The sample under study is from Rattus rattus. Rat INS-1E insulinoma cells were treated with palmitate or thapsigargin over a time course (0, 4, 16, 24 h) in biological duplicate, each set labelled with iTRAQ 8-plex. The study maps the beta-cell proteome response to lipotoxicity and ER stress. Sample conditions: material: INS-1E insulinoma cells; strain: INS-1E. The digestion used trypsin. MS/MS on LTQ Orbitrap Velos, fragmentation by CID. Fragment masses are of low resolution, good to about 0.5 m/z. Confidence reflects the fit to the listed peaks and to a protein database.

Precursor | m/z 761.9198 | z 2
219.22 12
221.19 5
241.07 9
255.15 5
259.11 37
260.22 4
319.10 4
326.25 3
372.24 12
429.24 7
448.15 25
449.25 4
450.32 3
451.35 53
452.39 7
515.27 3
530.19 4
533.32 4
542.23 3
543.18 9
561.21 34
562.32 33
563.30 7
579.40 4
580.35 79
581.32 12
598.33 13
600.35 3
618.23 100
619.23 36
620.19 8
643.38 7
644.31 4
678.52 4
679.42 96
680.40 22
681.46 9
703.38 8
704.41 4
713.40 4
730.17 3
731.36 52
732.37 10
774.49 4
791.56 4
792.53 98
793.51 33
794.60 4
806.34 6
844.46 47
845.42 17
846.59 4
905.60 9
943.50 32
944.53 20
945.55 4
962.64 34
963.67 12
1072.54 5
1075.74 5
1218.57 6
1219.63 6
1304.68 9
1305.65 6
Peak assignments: 451.35 (y1 +K(itraq8)), 580.35 (y2 +E), 679.42 (y3 +V), 792.53 (y4 +L), 905.60 (y5 +I), 962.64 (y6 +G), 1075.74 (y7 +I), 319.10 (b2 +(ac)-M(ox)E), 448.15 (b3 +E), 561.21 (b4 +I), 618.23 (b5 +G), 731.36 (b6 +I), 844.46 (b7 +L), 943.50 (b8 +V), 1072.54 (b9 +E), 774.49 (y4-18), 543.18 (b4-18), 600.35 (b5-18), 713.40 (b6-18), 533.32 (a4), 703.38 (a6), 449.25 (b3 13C), 452.39 (y1 13C), 581.32 (y2 13C), 619.23 (b5 13C), 680.40 (y3 13C), 732.37 (b6 13C), 793.51 (y4 13C), 845.42 (b7 13C), 944.53 (b8 13C), 963.67 (y6 13C)
Sequences that fit:
- (ac)-M(ox)EEIGILVEK(itraq8)	confident
Modifications: acetylation on the N-terminus, oxidation on M1 and an iTRAQ 8-plex tag on K10; Elemental formula: C60[13C]7H115N14[15N]O22S; Theoretical neutral mass: 1521.8267 Da; Intensity explained: 78%; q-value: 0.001; Precursor neutral mass: 1521.825 Da; Stretches of unproven order: M1-E2